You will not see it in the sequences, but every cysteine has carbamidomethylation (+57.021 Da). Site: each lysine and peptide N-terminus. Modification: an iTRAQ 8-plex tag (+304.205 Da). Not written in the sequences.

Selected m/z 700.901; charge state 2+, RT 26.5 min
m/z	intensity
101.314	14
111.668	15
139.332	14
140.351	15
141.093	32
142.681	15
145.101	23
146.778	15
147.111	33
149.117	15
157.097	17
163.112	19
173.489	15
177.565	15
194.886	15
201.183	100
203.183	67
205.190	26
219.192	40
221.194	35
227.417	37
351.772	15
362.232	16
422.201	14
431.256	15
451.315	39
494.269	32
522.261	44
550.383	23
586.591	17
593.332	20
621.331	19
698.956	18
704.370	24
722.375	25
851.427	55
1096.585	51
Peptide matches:
1. GCVTEVK (prob. 0.99)
Explained intensity: 24%
Cleavages seen: 6 of 6
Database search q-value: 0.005
Peak identities: [(362.232, "b1+"), (451.315, "y1+"), (494.269, "a2+"), (522.261, "b2+"), (550.383, "y2+"), (593.332, "a3+"), (621.331, "b3+"), (704.370, "b4-H2O+"), (722.375, "b4+")]

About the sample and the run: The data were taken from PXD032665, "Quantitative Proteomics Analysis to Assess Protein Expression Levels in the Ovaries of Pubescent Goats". The specimen is from Capra hircus. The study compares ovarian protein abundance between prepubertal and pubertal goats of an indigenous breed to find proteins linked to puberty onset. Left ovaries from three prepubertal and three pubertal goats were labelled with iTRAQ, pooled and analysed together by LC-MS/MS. Conditions of this sample: strain: Anhui white goat; material: ovary; itraq mix: prepubertal and pubertal ovaries. The sample was digested using trypsin. These spectra were measured on Q Exactive HF.